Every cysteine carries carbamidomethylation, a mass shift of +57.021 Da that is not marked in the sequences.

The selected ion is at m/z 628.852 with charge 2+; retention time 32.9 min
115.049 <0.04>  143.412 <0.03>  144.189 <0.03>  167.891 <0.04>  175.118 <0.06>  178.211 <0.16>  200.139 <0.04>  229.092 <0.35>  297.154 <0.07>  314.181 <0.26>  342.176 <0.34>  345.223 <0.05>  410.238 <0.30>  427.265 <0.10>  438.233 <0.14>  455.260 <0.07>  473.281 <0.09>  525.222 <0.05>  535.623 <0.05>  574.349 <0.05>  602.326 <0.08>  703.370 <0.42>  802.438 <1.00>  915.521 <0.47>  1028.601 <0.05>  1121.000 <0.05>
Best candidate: GGNLIVTEQGIR (firm)
Molecular formula: C53H93N17O18
Calculated monoisotopic mass: 1255.6884 Da
Bonds covered: 9 of 11
Protein: Isoleucine--tRNA ligase (ileS, A0QX46)
Residues: 653-664
Species: Mycolicibacterium smegmatis
Peak assignments: b2 115.049, y1 175.118, b3 229.092, a4 314.181, b4 342.176, y3 345.223, a5 427.265, b5-NH3 438.233, b5 455.260, y4 473.281, y5 602.326, y6 703.370, y7 802.438, y8 915.521, y9 1028.601

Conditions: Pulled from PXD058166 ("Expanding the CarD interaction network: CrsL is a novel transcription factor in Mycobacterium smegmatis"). Taxon: Mycolicibacterium smegmatis. Sample details: material: cells; genotype: ApeB-FLAG; treatment: anhydrotetracycline induction; dose: 10 ng/mL anhydrotetracycline; time: exponential phase (6 h); medium: Middlebrook 7H9 with 0.2% glycerol and 0.05% Tween 80; extract: anti-FLAG immunoprecipitation eluate. Proteins were digested with trypsin. Setup: Orbitrap Fusion Lumos, HCD.